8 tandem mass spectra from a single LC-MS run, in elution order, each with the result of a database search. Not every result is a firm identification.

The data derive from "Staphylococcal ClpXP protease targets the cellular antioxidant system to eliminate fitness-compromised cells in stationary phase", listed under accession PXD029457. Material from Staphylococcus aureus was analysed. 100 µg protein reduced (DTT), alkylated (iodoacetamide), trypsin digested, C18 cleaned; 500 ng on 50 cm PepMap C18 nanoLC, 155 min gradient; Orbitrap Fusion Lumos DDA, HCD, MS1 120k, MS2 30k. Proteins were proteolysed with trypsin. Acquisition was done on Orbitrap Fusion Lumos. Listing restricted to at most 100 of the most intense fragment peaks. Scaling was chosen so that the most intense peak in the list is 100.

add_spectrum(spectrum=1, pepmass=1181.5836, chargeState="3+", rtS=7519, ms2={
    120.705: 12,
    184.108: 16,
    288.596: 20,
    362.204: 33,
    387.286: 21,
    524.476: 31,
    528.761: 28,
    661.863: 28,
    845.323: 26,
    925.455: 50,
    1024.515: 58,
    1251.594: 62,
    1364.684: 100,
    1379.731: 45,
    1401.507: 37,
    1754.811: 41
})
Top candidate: VPPIM[Oxidation]AGDQVLANGVIDSDGNVIYTFTDYVNTK (0.60)
Measured neutral mass: 3541.729 Da
Marked peaks:
y11: 1364.684
y10: 1251.594
b10: 1024.515
b9: 925.455
y3: 362.204

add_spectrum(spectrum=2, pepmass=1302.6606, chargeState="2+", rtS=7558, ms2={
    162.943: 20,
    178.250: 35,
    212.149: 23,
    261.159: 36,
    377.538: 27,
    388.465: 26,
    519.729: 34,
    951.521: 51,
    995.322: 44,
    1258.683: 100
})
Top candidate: FLILDEPTNGMDPDGSIDVLTTIK (0.60)
Measured neutral mass: 2603.307 Da
Marked peaks:
y12: 1258.683
b2: 261.159

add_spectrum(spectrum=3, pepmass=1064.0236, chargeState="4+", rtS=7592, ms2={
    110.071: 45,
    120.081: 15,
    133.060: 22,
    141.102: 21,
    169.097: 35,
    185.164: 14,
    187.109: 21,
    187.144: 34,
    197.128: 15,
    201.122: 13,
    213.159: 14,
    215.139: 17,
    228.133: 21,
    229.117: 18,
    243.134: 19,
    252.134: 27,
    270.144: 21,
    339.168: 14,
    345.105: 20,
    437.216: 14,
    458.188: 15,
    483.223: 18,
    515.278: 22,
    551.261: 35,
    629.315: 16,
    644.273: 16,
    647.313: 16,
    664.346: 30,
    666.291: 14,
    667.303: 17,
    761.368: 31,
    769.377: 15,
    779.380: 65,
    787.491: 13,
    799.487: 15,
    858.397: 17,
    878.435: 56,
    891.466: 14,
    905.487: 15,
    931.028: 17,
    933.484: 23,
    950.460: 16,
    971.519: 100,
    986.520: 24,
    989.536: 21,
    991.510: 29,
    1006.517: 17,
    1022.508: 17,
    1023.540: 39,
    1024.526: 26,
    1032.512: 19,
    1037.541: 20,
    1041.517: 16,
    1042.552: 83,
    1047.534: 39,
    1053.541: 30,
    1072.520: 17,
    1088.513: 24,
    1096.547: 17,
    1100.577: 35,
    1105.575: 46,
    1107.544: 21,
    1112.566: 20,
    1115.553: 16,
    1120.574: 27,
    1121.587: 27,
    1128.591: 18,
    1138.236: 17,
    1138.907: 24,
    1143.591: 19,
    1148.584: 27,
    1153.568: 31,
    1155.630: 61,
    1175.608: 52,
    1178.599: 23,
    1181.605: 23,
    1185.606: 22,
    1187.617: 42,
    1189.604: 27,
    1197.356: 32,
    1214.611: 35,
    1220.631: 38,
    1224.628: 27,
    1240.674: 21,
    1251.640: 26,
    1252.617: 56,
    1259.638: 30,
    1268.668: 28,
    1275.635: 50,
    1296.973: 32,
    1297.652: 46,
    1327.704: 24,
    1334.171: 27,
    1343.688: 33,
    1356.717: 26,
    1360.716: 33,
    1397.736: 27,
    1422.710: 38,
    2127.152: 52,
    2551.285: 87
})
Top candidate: TTDVTGVVHLPEGTEMVMPGDNVEM[Oxidation]TVELIAPIAIEDGTR (0.25) / TTDVTGVVHLPEGTEM[Oxidation]VMPGDNVEMTVELIAPIAIEDGTR (0.20) / TTDVTGVVHLPEGTEMVM[Oxidation]PGDNVEMTVELIAPIAIEDGTR (0.15)
Measured neutral mass: 4252.065 Da
Marked peaks, assuming the first:
y9: 971.519
y10: 1042.552
y11: 1155.630
imm(H): 110.071
b10: 1023.540
y7: 761.368
y13: 1397.736
b11 13C: 1121.587
b11: 1120.574
y10-H2O: 1024.526
y22^2+: 1178.599

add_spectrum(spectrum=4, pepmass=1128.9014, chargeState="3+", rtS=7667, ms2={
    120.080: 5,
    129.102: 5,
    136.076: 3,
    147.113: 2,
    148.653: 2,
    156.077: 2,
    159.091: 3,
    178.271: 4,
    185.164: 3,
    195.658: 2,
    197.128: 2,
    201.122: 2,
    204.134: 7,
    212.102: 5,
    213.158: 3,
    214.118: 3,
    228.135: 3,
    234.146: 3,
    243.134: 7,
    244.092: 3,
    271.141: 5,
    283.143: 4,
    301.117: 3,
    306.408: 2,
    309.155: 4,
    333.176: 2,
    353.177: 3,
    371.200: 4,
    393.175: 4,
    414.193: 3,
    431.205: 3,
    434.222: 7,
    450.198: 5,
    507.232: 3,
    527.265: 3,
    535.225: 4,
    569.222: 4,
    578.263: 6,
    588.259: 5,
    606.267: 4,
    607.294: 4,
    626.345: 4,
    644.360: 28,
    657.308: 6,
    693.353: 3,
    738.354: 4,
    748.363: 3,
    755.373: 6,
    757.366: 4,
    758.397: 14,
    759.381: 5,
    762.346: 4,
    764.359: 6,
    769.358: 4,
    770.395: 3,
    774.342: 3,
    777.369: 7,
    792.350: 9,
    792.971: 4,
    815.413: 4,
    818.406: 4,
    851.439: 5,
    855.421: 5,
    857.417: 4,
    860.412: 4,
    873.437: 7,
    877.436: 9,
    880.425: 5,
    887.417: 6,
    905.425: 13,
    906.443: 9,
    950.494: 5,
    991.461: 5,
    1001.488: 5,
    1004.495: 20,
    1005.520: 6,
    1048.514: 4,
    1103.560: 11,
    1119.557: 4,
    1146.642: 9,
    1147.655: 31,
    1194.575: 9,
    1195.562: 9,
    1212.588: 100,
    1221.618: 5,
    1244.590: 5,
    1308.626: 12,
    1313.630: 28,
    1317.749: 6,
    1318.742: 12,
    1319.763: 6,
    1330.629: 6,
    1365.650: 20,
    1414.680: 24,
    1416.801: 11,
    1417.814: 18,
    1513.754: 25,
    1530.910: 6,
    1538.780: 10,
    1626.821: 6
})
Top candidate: FGSGWAWLVVNNGQLEIVTTPNQDNPLTEGK (0.80) / FGSGWAWLVVNNGQLEIVTTPNQDNPITEGK (0.15)
Measured neutral mass: 3383.682 Da
Marked peaks, assuming the first:
y11: 1212.588
y12: 1313.630
y6: 644.360
y14: 1513.754
y13: 1414.680
b9: 1004.495
y7: 758.397
b8: 905.425
b10: 1103.560
y28-NH3^2+: 1538.780
y11-NH3: 1195.562
a8: 877.436
b7: 792.350
y11-H2O: 1194.575
y4: 434.222
int(LE): 243.134
y2: 204.134
y8: 873.437
b8-H2O: 887.417
y15: 1626.821
y12^2+: 657.308
b6-H2O: 588.259
y1-H2O: 129.102
imm(F): 120.080
y9: 1001.488
y8-H2O: 855.421
int(PN): 212.102
b6: 606.267
y7-NH3^2+: 371.200
y6-H2O: 626.345
b5: 535.225
y14^2+: 757.366
b7-H2O: 774.342
y14-H2O^2+: 748.363
a5: 507.232
int(LV): 213.158
int(LV-CO): 185.164
imm(W): 159.091
int(VN): 214.118
int(QD): 244.092
y3: 333.176
y1: 147.113
int(VT): 201.122

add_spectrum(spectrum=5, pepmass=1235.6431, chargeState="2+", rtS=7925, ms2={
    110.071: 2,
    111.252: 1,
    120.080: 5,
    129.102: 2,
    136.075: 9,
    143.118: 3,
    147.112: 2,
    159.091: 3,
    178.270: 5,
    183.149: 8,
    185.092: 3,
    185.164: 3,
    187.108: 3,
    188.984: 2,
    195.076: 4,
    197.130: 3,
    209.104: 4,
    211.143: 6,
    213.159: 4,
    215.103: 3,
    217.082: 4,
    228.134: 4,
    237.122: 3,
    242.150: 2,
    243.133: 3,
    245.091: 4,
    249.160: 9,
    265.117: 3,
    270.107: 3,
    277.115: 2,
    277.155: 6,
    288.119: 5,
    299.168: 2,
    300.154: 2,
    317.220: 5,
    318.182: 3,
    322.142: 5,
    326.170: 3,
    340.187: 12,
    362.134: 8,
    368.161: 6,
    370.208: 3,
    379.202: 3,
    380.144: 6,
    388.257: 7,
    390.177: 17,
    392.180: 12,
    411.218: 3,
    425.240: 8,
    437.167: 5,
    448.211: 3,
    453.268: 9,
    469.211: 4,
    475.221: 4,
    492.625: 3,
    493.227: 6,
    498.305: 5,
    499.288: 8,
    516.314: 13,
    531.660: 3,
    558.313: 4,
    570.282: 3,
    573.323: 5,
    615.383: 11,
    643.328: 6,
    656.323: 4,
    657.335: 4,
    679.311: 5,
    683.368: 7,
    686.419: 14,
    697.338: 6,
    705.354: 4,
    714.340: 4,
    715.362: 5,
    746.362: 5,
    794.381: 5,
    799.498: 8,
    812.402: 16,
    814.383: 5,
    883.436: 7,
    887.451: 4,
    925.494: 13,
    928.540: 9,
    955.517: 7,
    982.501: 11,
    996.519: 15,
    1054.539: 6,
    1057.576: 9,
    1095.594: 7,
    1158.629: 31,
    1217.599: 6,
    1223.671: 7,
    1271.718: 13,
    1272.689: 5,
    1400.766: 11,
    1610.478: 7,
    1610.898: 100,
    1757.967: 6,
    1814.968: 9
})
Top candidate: LYDTYGFPIELTEEIAVQAGLK (0.99)
PTMs: none | Calculated monoisotopic mass: 2469.2679 Da | Precursor error: +1.5 ppm | Measured neutral mass: 2469.272 Da
Marked peaks:
y15: 1610.898
y11: 1158.629
y7: 686.419
y5: 516.314
y12: 1271.718
b3: 392.180
int(PIE): 340.187
y13: 1400.766
y6: 615.383
y17: 1814.968
int(PIEL): 453.268
y10: 1057.576
imm(Y): 136.075
y9: 928.540
a2: 249.160
int(YDT-H2O): 362.134
int(PI-CO): 183.149
y5-NH3: 499.288
y8: 799.498
y4: 388.257
b4: 493.227
b2: 277.155
int(YGF): 368.161
int(YDT): 380.144
int(PI): 211.143
y16: 1757.967
int(DTYG): 437.167
int(TYG): 322.142
y3: 317.220
imm(F): 120.080
b4-H2O: 475.221
int(TYGF): 469.211
int(VQ): 228.134
int(DT): 217.082
int(AVQA): 370.208
int(TY): 265.117
int(TY-CO): 237.122
int(IE): 243.133
int(AVQ): 299.168
int(AGL): 242.150
y1-H2O: 129.102
y1: 147.112

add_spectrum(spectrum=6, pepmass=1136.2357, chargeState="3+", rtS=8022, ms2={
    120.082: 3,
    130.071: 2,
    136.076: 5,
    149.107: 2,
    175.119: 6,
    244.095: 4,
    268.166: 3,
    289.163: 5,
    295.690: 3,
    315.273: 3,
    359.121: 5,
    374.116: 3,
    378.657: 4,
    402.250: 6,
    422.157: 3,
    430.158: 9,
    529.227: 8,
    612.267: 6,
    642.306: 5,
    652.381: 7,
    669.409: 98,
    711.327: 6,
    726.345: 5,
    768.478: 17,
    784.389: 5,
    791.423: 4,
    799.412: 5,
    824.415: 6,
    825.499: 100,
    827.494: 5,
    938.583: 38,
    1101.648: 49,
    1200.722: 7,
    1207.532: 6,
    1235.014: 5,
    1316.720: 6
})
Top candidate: NEDAVLTVSALLEGEYEEEDVYIGVPAVINR (0.90)
PTMs: none | Calculated monoisotopic mass: 3405.6828 Da | Precursor error: +0.7 ppm | Measured neutral mass: 3405.685 Da
Marked peaks:
y8: 825.499
y6: 669.409
y10: 1101.648
y9: 938.583
y7: 768.478
b4: 430.158
b5: 529.227
y6-NH3: 652.381
y11: 1200.722
y3: 402.250
y1: 175.119
b8-H2O: 824.415
y2: 289.163
b6: 642.306
imm(Y): 136.076
b3: 359.121
b2: 244.095
int(EYE): 422.157
int(VPA): 268.166

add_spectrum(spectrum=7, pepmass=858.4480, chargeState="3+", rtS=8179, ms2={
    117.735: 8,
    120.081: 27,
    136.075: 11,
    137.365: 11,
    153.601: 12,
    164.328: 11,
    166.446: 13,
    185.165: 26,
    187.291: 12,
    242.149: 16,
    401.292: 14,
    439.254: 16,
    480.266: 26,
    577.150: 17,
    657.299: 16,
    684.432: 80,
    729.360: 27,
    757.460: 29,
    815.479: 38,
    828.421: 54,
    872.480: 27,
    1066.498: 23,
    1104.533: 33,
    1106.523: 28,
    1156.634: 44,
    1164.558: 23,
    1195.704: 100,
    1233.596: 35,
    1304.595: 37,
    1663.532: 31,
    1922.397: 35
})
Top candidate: SGRDALEVFEEAINNIMPVLEVK (0.90)
PTMs: none | Calculated monoisotopic mass: 2572.3207 Da | Precursor error: +0.6 ppm | Measured neutral mass: 2572.322 Da
Marked peaks:
y6: 684.432
b8: 828.421
y10: 1156.634
y7: 815.479
b12: 1304.595
b11: 1233.596
b10: 1104.533
imm(F): 120.081
b7: 729.360
b21^2+: 1164.558
int(PVLE): 439.254

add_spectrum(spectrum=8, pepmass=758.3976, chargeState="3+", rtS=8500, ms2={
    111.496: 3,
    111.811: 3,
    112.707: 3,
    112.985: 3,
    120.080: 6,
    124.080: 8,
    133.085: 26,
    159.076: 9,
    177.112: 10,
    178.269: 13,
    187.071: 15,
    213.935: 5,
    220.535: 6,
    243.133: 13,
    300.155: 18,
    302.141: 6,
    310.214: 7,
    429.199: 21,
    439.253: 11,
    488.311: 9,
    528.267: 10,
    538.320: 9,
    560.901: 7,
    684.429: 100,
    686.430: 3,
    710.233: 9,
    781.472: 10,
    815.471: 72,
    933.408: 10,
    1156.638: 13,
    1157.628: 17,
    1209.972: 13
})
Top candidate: DALEVFEEAINNIMPVLEVK (0.90)
PTMs: none | Calculated monoisotopic mass: 2272.1661 Da | Precursor error: +2.1 ppm | Measured neutral mass: 2272.171 Da
Marked peaks:
y6: 684.429
y7: 815.471
b4: 429.199
b3: 300.155
b2: 187.071
int(LE): 243.133
y10: 1156.638
int(PVLE): 439.253
b8: 933.408
b5: 528.267
a2: 159.076
y4: 488.311
int(PVLEV): 538.320
int(PVL): 310.214
imm(F): 120.080